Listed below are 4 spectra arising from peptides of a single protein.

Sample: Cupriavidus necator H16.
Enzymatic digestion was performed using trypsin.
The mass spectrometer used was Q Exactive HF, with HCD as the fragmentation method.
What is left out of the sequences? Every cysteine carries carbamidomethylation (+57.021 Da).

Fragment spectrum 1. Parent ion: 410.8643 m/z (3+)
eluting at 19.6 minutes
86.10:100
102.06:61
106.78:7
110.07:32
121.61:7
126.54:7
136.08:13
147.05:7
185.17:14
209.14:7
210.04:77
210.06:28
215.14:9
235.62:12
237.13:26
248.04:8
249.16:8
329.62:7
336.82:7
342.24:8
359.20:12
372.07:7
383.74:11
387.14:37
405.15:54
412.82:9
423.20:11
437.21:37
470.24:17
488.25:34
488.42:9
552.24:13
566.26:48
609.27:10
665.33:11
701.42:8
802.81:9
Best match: HVEAELETM[+15.9949]R [secure]
Fragment annotation: 86.10 = immonium L/I | 102.06 = immonium E | 110.07 = immonium H | 209.14 = a2 | 237.13 = b2 | 359.20 = y3-64 | 423.20 = y3 | 437.21 = b4 | 488.25 = y4-64 | 552.24 = y4 | 566.26 = b5 | 665.33 = y5

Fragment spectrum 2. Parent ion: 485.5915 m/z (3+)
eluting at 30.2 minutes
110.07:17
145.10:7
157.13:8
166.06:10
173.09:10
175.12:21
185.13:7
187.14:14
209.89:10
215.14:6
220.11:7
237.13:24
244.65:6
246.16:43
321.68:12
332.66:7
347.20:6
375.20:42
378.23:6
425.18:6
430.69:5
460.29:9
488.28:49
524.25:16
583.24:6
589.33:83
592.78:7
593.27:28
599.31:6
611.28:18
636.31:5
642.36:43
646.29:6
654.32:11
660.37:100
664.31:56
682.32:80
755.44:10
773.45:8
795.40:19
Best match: VHSEASAIATLEAR [secure]
Fragment annotation: 110.07 = immonium H | 145.10 = int. AT-28 | 157.13 = int. AI-28 | 173.09 = int. AT | 175.12 = y1 | 185.13 = int. AI | 187.14 = int. TL-28 | 215.14 = int. TL | 237.13 = b2 | 244.65 = y4^2+ | 246.16 = y2 | 321.68 = y6-18^2+ | 332.66 = b7-18^2+ | 375.20 = y3 | 378.23 = y7-18^2+ | 425.18 = int. HSEA | 488.28 = y4 | 524.25 = b5 | 589.33 = y5 | 593.27 = b6-18 | 611.28 = b6 | 642.36 = y6-18 | 654.32 = a7 | 660.37 = y6 | 664.31 = b7-18 | 682.32 = b7 | 755.44 = y7-18 | 773.45 = y7 | 795.40 = b8

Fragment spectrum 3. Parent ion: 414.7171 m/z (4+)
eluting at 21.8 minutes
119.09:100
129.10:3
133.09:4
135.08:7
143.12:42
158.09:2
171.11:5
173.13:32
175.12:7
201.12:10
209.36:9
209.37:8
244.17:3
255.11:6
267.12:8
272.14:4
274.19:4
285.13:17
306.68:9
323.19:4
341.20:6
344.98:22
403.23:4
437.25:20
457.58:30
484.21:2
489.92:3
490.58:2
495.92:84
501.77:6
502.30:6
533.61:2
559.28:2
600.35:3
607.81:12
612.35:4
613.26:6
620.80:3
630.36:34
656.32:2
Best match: GLDRPDETRLEQAR [secure]
Fragment annotation: 143.12 = a2 | 158.09 = y1-17 | 171.11 = b2 | 175.12 = y1 | 437.25 = y7^2+ | 457.58 = y11^3+ | 484.21 = int. DRPD | 495.92 = y12^3+ | 501.77 = y8^2+ | 533.61 = y13^3+ | 559.28 = y9^2+ | 607.81 = y10^2+

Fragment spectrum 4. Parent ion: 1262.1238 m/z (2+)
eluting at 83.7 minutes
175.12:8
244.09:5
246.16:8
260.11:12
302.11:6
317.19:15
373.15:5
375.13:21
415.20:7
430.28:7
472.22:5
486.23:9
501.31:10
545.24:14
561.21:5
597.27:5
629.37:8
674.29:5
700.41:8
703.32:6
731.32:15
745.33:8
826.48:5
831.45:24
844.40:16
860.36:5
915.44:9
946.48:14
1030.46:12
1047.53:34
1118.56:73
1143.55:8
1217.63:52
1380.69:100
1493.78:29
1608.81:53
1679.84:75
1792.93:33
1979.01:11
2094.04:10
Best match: AVMQDWLADIYVATDMAQALAAR [secure]
Fragment annotation: 175.12 = y1 | 244.09 = int. QD | 246.16 = y2 | 260.11 = int. MQ | 302.11 = int. DW | 317.19 = y3 | 375.13 = int. MQD | 415.20 = int. DWL | 430.28 = y4 | 486.23 = int. DWLA | 501.31 = y5 | 545.24 = b5 | 561.21 = int. MQDW | 629.37 = y6 | 700.41 = y7 | 703.32 = a6 | 731.32 = b6 | 831.45 = y8 | 844.40 = b7 | 915.44 = b8 | 946.48 = y9 | 1030.46 = b9 | 1047.53 = y10 | 1118.56 = y11 | 1143.55 = b10 | 1217.63 = y12 | 1380.69 = y13 | 1493.78 = y14 | 1608.81 = y15 | 1679.84 = y16 | 1792.93 = y17 | 1979.01 = y18 | 2094.04 = y19

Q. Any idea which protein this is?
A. Chromosome partition protein Smc (smc, Q0KA09).

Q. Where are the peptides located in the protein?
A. HVEAELETMR (267-276), GLDRPDETRLEQAR (428-441), VHSEASAIATLEAR (479-492), AVMQDWLADIYVATDMAQALAAR (603-625).

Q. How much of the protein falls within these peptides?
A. Sequence coverage: 61/1171 residues, 5%.